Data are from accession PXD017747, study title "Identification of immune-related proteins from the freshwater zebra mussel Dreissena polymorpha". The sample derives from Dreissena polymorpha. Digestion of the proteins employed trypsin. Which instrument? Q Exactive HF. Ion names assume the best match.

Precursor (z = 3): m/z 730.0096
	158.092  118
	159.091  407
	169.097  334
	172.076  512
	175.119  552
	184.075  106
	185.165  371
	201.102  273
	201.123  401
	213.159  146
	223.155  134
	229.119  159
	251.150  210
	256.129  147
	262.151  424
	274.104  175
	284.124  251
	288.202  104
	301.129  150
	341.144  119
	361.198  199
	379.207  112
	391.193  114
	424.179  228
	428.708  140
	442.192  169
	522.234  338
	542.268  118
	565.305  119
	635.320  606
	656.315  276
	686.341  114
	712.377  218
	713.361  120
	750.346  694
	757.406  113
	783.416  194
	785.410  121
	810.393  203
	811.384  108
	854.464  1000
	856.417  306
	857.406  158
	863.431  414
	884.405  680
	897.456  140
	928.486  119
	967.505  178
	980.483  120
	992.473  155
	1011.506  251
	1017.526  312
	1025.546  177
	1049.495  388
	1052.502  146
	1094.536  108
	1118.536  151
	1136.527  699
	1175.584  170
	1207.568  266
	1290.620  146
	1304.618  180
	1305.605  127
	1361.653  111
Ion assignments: y1-NH3 158.092, y1 175.119, y7^2+ 379.207, y7 757.406, y8 854.464, y9 1017.526, y11 1175.584, y12 1290.620, y13 1361.653
Assignment: ARC(cam)DLNPADGTYPFGALGHR, probability 65%